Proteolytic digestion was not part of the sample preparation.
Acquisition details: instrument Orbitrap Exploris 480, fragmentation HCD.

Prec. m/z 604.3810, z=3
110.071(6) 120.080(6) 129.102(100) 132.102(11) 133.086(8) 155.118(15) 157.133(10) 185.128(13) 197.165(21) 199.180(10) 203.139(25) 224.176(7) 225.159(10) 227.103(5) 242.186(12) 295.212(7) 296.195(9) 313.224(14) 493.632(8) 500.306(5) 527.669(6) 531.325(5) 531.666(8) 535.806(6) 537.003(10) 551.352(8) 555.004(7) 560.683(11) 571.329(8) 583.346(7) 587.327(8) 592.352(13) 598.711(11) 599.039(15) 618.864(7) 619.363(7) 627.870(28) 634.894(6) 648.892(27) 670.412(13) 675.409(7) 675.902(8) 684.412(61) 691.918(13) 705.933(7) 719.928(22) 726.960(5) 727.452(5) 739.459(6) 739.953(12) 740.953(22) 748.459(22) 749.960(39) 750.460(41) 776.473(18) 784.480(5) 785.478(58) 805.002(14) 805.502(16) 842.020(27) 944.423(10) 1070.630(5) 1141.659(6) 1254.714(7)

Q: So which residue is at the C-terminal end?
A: Leucine or isoleucine (L/I).

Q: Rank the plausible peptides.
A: KLAPEFAKRNVKLIAL, 99%

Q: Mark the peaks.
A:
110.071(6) [?] 120.080(6) [immonium F] 129.102(100) [?] 132.102(11) [y1] 133.086(8) [?] 155.118(15) [?] 157.133(10) [?] 185.128(13) [y2-H2O] 197.165(21) [?] 199.180(10) [?] 203.139(25) [y2] 224.176(7) [b2-H2O] 225.159(10) [b2-NH3] 227.103(5) [int. PE] 242.186(12) [b2] 295.212(7) [b3-H2O] 296.195(9) [b3-NH3] 313.224(14) [b3] 493.632(8) [?] 500.306(5) [y13³⁺] 527.669(6) [?] 531.325(5) [?] 531.666(8) [?] 535.806(6) [?] 537.003(10) [?] 551.352(8) [?] 555.004(7) [?] 560.683(11) [?] 571.329(8) [?] 583.346(7) [?] 587.327(8) [?] 592.352(13) [?] 598.711(11) [precursor-NH3³⁺] 599.039(15) [?] 618.864(7) [b11-H2O²⁺] 619.363(7) [b11-NH3²⁺] 627.870(28) [b11²⁺] 634.894(6) [?] 648.892(27) [?] 670.412(13) [?] 675.409(7) [?] 675.902(8) [?] 684.412(61) [?] 691.918(13) [b12²⁺] 705.933(7) [?] 719.928(22) [?] 726.960(5) [?] 727.452(5) [?] 739.459(6) [b13-H2O²⁺] 739.953(12) [b13-NH3²⁺] 740.953(22) [y13-H2O²⁺] 748.459(22) [b13²⁺] 749.960(39) [y13²⁺] 750.460(41) [y13²⁺ 13C] 776.473(18) [y14-H2O²⁺] 784.480(5) [?] 785.478(58) [y14²⁺] 805.002(14) [b14²⁺] 805.502(16) [b14²⁺ 13C] 842.020(27) [y15²⁺] 944.423(10) [?] 1070.630(5) [?] 1141.659(6) [?] 1254.714(7) [?]